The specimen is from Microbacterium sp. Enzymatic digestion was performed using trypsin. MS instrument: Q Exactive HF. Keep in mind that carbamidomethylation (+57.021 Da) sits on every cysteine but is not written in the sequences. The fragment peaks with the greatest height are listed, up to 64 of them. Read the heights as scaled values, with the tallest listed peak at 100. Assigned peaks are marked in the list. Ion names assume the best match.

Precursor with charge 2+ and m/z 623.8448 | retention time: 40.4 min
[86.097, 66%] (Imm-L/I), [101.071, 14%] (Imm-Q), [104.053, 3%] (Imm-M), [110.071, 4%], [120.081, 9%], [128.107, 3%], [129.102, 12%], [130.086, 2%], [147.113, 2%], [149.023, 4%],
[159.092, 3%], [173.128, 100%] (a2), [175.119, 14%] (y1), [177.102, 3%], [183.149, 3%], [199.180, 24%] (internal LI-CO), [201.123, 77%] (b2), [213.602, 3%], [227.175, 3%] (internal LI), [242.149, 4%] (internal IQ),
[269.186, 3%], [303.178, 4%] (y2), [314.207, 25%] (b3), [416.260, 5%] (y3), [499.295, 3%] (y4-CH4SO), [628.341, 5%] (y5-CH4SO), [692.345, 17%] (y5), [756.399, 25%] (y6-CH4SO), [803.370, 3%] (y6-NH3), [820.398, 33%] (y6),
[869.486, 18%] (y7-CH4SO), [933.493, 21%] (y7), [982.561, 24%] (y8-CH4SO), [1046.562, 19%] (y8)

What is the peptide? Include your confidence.
1. TVLIQEM[+15.9949]IQR (confidence 99%)